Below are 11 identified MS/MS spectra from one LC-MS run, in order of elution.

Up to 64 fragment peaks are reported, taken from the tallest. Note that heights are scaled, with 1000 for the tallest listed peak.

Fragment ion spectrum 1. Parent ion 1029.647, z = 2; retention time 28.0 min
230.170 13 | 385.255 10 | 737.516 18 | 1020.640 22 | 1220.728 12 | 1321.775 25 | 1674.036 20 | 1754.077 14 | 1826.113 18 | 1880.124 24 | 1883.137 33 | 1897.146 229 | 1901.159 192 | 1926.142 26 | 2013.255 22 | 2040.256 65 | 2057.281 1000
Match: [TMTpro]-K[TMTpro]TSTSQK[TMTpro]PLR
Confidence: fairly confident
Close rivals: -
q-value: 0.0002; From protein: Microtubule-associated protein 6 (Map6, Q63560); Location: 561-570; Stretches of unproven order: S3-K7, P8-R10
Matched peaks:
y3: 385.255
b1: 737.516
precursor-H2O(2+): 1020.640
y8: 1220.728
y9: 1321.775
b7: 1674.036
b8-NH3: 1754.077

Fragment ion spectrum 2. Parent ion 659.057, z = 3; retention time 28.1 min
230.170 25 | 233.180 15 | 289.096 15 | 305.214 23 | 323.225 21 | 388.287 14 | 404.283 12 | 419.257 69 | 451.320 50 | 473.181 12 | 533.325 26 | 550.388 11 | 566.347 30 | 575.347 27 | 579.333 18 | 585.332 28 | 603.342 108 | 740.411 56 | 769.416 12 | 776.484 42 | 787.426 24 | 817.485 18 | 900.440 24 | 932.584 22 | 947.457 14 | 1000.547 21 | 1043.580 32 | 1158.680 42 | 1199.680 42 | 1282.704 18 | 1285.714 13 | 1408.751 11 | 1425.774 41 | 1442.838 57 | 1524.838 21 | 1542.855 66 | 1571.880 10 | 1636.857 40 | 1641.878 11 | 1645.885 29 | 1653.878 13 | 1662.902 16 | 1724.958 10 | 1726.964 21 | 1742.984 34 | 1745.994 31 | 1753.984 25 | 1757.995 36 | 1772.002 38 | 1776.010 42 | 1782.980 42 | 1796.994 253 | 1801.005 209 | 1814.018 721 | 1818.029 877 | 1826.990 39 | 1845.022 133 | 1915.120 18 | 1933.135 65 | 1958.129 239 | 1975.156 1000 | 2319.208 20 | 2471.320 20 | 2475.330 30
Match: [TMTpro]-VEQRPERPEVK[TMTpro]
Confidence: fairly confident
Close rivals: -
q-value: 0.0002; From protein: Pleckstrin homology domain containing A6 (Plekha6, A0A8I6AI30); Location: 217-227; Stretches of unproven order: Q3-R4, P5-E6, P8-E9
Matched peaks:
intact tag: 305.214
b1: 404.283
y1: 451.320
b2: 533.325
y2: 550.388
y4: 776.484
b4: 817.485
y5: 932.584
b6: 1043.580
y7: 1158.680
b7: 1199.680
b9-NH3: 1408.751
b9: 1425.774
y9: 1442.838
b10: 1524.838
y10: 1571.880
precursor: 1975.156

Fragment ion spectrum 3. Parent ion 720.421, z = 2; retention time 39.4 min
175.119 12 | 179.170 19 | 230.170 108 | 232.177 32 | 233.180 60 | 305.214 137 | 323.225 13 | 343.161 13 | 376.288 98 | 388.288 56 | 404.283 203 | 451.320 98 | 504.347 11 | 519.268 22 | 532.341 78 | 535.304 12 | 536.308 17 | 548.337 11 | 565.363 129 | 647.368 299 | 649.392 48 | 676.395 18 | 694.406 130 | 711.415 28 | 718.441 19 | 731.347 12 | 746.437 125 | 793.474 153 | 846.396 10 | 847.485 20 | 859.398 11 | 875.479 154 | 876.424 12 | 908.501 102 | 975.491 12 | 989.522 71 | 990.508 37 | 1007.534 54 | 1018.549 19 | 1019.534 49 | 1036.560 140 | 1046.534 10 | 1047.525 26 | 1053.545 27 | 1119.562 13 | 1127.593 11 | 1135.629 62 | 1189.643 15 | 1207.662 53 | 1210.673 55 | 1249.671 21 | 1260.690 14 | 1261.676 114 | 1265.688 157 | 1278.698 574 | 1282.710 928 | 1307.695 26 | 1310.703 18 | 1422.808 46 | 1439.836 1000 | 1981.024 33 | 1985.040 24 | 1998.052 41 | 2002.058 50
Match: [TMTpro]-VQDVENK[TMTpro]
Confidence: confident
Close rivals: -
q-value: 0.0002; From protein: ERO1-like protein alpha (Ero1a, Q8R4A1); Location: 331-337; Stretches of unproven order: none
Matched peaks:
intact tag: 305.214
internal QDV: 343.161
a1: 376.288
b1: 404.283
y1: 451.320
a2: 504.347
b2: 532.341
y2-NH3: 548.337
y2: 565.363
b3: 647.368
y3-H2O: 676.395
y3: 694.406
precursor-H2O(2+): 711.415
a4: 718.441
b4: 746.437
y4: 793.474
a5: 847.485
b5: 875.479
y5: 908.501
b6: 989.522
y6-H2O: 1018.549
y6-NH3: 1019.534
y6: 1036.560
precursor: 1439.836

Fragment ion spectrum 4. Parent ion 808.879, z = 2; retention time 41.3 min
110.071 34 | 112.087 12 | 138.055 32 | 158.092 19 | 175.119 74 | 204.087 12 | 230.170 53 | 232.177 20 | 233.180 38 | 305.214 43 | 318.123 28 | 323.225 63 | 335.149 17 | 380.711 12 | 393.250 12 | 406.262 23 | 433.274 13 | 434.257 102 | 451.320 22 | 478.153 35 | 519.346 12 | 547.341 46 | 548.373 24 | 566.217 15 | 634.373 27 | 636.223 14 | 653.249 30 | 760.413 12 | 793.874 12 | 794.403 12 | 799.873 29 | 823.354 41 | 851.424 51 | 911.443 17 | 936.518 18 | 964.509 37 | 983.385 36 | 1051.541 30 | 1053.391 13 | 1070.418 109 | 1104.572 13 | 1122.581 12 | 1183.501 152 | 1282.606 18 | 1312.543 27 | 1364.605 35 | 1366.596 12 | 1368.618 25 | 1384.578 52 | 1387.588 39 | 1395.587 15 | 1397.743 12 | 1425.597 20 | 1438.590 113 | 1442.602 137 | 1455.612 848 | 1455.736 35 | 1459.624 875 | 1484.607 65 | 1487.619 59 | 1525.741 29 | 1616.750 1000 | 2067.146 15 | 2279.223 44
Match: [TMTpro]-EISC[Carbamidomethyl]GLSAC[Carbamidomethyl]C[Carbamidomethyl]R
Confidence: confident
Close rivals: -
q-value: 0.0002; From protein: ubiquitinyl hydrolase 1 (Usp32, A0ABK0LXJ2); Location: 323-333; Stretches of unproven order: none
Matched peaks:
immonium R-NH3: 112.087
y1-NH3: 158.092
y1: 175.119
intact tag: 305.214
y2-NH3: 318.123
y2: 335.149
a1: 406.262
b1: 434.257
y3-NH3: 478.153
a2: 519.346
b2: 547.341
y4: 566.217
b3: 634.373
y5-NH3: 636.223
y5: 653.249
b4: 794.403
precursor-H2O(2+): 799.873
y7: 823.354
b5: 851.424
a6: 936.518
b6: 964.509
y8: 983.385
b7: 1051.541
y9-NH3: 1053.391
y9: 1070.418
b8-H2O: 1104.572
b8: 1122.581
y10: 1183.501
b9: 1282.606
precursor: 1616.750

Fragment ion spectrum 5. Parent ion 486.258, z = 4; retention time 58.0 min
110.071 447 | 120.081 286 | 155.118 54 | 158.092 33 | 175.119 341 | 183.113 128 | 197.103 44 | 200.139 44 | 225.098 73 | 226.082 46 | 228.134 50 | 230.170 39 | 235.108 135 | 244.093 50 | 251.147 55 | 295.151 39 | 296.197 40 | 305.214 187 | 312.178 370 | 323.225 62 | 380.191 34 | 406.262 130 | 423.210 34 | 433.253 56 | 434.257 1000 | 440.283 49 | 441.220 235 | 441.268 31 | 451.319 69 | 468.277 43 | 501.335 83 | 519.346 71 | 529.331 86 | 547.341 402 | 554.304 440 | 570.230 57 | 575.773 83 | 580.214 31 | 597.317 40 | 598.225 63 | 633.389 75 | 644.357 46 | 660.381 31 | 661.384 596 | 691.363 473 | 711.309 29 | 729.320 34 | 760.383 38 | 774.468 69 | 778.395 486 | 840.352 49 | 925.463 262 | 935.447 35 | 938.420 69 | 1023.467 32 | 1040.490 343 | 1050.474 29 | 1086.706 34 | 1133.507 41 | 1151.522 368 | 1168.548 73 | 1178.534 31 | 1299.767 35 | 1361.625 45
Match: [TMTpro]-ELNLQDFSHLEHR
Confidence: confident
Close rivals: -
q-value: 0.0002; From protein: Capping protein regulator and myosin 1 linker 1 (Carmil1, A0A8I6A2B1); Location: 193-205; Stretches of unproven order: none
Matched peaks:
immonium H: 110.071
immonium F: 120.081
y1-NH3: 158.092
y1: 175.119
internal SH-CO: 197.103
internal LN-CO: 200.139
internal SH: 225.098
internal LN: 228.134
internal FS: 235.108
internal QD: 244.093
y2-NH3: 295.151
intact tag: 305.214
y2: 312.178
internal HLE: 380.191
a1: 406.262
y3-H2O: 423.210
b1: 434.257
y3: 441.220
a2: 519.346
b2-H2O: 529.331
b2: 547.341
y4: 554.304
y9-H2O(2+): 575.773
a3: 633.389
b3-NH3: 644.357
b3: 661.384
y5: 691.363
y6-H2O: 760.383
b4: 774.468
y6: 778.395
y7: 925.463
y8-NH3: 1023.467
y8: 1040.490
y9-NH3: 1151.522
y9: 1168.548

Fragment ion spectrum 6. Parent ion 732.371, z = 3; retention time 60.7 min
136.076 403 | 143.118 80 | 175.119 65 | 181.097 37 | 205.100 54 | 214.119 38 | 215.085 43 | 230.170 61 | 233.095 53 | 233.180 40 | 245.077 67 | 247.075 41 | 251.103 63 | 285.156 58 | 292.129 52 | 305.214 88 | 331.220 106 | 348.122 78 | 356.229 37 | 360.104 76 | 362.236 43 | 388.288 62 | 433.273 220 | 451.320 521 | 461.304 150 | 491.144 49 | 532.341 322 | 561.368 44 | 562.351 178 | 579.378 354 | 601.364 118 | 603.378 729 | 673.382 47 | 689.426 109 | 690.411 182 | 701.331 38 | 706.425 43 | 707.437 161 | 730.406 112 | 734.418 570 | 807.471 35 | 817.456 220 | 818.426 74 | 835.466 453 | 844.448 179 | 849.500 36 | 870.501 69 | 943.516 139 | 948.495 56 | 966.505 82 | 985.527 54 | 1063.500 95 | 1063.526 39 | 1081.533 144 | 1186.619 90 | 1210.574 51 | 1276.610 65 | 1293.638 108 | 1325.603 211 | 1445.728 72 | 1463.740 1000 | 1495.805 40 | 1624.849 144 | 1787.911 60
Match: [TMTpro]-GVAAMTMDEDYQQK[TMTpro]
Confidence: confident
Close rivals: -
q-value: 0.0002; Stretches of unproven order: none
Matched peaks:
immonium Y: 136.076
internal MT-CO: 205.100
internal MT-H2O: 215.085
internal MT: 233.095
internal DE: 245.077
internal MD: 247.075
internal YQ: 292.129
intact tag: 305.214
internal TMD: 348.122
internal DED: 360.104
b1: 362.236
y1: 451.320
b2: 461.304
internal MDED: 491.144
b3: 532.341
y2-H2O: 561.368
y2-NH3: 562.351
y2: 579.378
b4: 603.378
y3-H2O: 689.426
y3-NH3: 690.411
a5: 706.425
y3: 707.437
b5: 734.418
a6: 807.471
b6-H2O: 817.456
b6: 835.466
y4: 870.501
b7-H2O: 948.495
b7: 966.505
y5: 985.527
b8-H2O: 1063.526
b8: 1081.533
b9: 1210.574
b10: 1325.603

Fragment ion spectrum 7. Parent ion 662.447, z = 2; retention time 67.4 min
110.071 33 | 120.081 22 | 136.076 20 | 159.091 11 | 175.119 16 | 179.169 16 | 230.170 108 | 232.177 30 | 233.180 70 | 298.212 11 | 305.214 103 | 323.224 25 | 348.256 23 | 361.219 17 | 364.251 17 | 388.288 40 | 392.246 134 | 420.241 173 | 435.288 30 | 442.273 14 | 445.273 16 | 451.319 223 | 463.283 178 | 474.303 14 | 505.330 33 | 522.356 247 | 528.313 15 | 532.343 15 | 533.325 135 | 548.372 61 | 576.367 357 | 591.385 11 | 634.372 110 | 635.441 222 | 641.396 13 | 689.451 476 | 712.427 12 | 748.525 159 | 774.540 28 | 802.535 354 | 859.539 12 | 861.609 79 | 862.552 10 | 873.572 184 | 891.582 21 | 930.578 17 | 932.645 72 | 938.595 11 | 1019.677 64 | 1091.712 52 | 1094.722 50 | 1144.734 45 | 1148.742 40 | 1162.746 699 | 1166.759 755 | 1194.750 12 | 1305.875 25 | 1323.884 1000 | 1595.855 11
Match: [TMTpro]-SALLLAK[TMTpro]
Confidence: confident
Close rivals: -
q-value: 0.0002; Stretches of unproven order: none
Matched peaks:
internal ALL: 298.212
intact tag: 305.214
a1: 364.251
b1: 392.246
a2: 435.288
b2-H2O: 445.273
y1: 451.319
b2: 463.283
y2-NH3: 505.330
y2: 522.356
a3: 548.372
b3: 576.367
y3: 635.441
b4: 689.451
y4: 748.525
a5: 774.540
b5: 802.535
y5: 861.609
b6: 873.572
y6: 932.645
precursor: 1323.884

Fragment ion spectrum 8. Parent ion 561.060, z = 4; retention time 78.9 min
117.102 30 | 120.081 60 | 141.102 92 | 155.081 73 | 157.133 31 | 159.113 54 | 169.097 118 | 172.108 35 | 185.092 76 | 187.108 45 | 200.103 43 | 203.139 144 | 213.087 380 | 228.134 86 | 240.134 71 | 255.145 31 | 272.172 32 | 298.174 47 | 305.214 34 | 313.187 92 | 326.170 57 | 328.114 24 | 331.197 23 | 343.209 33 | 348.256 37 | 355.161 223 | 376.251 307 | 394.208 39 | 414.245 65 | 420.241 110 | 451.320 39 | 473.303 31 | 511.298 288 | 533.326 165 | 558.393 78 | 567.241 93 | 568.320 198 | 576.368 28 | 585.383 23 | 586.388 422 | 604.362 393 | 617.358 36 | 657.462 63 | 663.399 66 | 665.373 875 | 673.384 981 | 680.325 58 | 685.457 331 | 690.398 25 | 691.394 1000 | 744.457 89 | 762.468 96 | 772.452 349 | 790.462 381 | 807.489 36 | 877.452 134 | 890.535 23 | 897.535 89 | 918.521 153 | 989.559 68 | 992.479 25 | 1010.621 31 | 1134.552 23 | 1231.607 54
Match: [TMTpro]-APLVPDIPAADPDPGPAAPR
Confidence: confident
Close rivals: -
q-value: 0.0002; From protein: N-terminal EF-hand calcium-binding protein 2 (Necab2, F1LQY6); Location: 43-62; Stretches of unproven order: P5-D6, P12-D13, P19-R20
Matched peaks:
y3(2+): 172.108
internal PAA: 240.134
y2-NH3: 255.145
y2: 272.172
intact tag: 305.214
internal PDI: 326.170
internal DPD: 328.114
y3: 343.209
a1: 348.256
internal PAAD: 355.161
b1: 376.251
internal PGPAA: 394.208
y4: 414.245
b2: 473.303
y5: 511.298
a3: 558.393
internal PAADPD: 567.241
y6: 568.320
b3: 586.388
a4: 657.462
y7: 665.373
b4: 685.457
y9: 877.452
b6: 897.535
y10: 992.479
b7: 1010.621
y12: 1134.552
y13: 1231.607

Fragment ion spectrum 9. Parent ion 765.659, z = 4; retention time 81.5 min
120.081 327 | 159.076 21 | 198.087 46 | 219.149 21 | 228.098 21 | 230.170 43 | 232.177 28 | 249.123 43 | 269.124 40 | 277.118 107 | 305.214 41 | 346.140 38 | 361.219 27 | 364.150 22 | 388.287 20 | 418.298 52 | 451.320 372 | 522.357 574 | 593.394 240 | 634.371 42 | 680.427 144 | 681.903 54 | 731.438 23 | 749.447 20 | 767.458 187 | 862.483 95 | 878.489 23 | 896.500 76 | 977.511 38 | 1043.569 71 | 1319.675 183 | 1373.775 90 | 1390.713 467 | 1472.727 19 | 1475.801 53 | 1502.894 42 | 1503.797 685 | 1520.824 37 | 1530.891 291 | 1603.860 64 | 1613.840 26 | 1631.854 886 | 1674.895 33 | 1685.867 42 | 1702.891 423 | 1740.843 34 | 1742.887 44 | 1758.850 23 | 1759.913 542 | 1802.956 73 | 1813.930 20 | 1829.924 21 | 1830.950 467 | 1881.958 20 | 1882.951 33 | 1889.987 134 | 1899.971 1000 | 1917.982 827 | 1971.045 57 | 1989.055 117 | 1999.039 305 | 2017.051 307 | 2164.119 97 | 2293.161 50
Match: [TMTpro]-LSELDDRADALQAGASVFESSAAK[TMTpro]
Confidence: confident
Close rivals: -
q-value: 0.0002; From protein: Vesicle-associated membrane protein 1 (Vamp1, Q63666); Location: 62-85; Stretches of unproven order: S2-E3, L4-D5, R7-D9
Matched peaks:
immonium F: 120.081
internal AS: 159.076
internal FE-CO: 249.123
internal FE: 277.118
intact tag: 305.214
internal FES-H2O: 346.140
internal FES: 364.150
b1: 418.298
y1: 451.320
y2: 522.357
y3: 593.394
b3: 634.371
y4: 680.427
y5-H2O: 749.447
y5: 767.458
b5: 862.483
y6-H2O: 878.489
y6: 896.500
b6: 977.511
y7: 1043.569
b9: 1319.675
b10: 1390.713
a11: 1475.801
b11: 1503.797
a12: 1603.860
b12-H2O: 1613.840
b12: 1631.854
a13: 1674.895
b13-NH3: 1685.867
b13: 1702.891
b14-NH3: 1742.887
b14: 1759.913
a15: 1802.956
b15-NH3: 1813.930
b15: 1830.950
a16: 1889.987
b16-H2O: 1899.971
b16: 1917.982
a17: 1989.055
b17-H2O: 1999.039
b17: 2017.051
b18: 2164.119
b19: 2293.161

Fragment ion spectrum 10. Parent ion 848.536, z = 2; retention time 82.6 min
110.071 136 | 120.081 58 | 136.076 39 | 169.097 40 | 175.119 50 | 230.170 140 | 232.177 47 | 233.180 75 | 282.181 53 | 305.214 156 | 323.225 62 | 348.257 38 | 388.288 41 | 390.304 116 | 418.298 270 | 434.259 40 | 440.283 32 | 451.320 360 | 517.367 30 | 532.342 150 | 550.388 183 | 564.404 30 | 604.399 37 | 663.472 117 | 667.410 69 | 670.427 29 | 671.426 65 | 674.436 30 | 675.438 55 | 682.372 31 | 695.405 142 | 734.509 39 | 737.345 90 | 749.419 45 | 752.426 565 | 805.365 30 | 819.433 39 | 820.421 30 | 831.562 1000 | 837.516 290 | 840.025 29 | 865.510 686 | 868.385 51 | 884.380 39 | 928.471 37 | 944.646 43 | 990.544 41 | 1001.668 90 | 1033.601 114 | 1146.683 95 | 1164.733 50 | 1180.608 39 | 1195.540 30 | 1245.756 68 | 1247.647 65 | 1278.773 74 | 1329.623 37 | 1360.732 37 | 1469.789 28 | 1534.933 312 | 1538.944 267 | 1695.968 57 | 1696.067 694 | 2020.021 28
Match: [TMTpro]-LNYGIPAIVK[TMTpro]
Confidence: confident
Close rivals: -
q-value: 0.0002; From protein: Junction plakoglobin (Jup, Q6P0K8); Location: 478-487; Stretches of unproven order: none
Matched peaks:
immonium Y: 136.076
internal PA: 169.097
internal IPA: 282.181
intact tag: 305.214
a1: 390.304
b1: 418.298
y1: 451.320
b2: 532.342
y2: 550.388
y3: 663.472
a3: 667.410
b3: 695.405
y4: 734.509
b4: 752.426
y5: 831.562
a5: 837.516
precursor-NH3(2+): 840.025
b5: 865.510
y6: 944.646
y7: 1001.668
b7: 1033.601
b8: 1146.683
y8: 1164.733
b9: 1245.756
y9: 1278.773
precursor: 1696.067

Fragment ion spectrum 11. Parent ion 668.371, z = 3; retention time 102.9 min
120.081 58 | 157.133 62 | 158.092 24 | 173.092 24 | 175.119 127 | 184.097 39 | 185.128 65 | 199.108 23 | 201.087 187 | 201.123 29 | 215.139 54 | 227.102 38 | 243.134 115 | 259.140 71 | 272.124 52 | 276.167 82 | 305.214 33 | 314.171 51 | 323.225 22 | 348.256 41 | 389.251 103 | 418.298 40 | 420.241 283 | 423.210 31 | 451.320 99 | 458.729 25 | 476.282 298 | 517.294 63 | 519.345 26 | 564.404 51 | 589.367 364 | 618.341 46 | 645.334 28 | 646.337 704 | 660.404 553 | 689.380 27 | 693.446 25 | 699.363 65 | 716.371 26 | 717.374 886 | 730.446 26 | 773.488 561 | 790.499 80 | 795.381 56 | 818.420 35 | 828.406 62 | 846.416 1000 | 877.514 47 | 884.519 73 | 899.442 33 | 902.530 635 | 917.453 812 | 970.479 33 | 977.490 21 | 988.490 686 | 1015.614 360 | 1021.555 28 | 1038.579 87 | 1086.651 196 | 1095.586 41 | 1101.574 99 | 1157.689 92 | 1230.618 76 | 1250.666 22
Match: [TMTpro]-DPEAEAALELALSITR
Confidence: confident
Close rivals: -
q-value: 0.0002; Stretches of unproven order: none
Matched peaks:
internal AL-CO: 157.133
y1-NH3: 158.092
internal EA-CO: 173.092
y1: 175.119
internal AL: 185.128
internal PE-CO: 199.108
internal EA: 201.087
internal LS: 201.123
internal IT: 215.139
internal PE: 227.102
internal LE: 243.134
y2-NH3: 259.140
internal AEA: 272.124
y2: 276.167
intact tag: 305.214
internal ALE: 314.171
y3: 389.251
b1: 420.241
y4: 476.282
b2: 517.294
y5: 589.367
a3: 618.341
b3: 646.337
y6: 660.404
a4: 689.380
b4-H2O: 699.363
b4: 717.374
y7: 773.488
a5: 818.420
b5-H2O: 828.406
b5: 846.416
y8-H2O: 884.519
b6-H2O: 899.442
y8: 902.530
b6: 917.453
b7-H2O: 970.479
b7: 988.490
y9: 1015.614
y10: 1086.651
b8: 1101.574
y11: 1157.689
b9: 1230.618
Probably co-isolated: [TMTpro]-LC[Carbamidomethyl]C[Carbamidomethyl]GLSMFEVILTR/3 at m/z 668.35, with y6 730.446, b4 795.381, y7 877.514, y9 1095.586

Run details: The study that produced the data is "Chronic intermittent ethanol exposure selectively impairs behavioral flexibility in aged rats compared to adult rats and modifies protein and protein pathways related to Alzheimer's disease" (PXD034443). Sample origin: Rattus norvegicus. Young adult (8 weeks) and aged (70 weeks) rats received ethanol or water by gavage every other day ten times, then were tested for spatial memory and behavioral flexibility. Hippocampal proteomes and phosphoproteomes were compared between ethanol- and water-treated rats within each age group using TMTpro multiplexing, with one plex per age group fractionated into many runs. Protease for the digest: trypsin. Mass spectrometer: Q Exactive HF.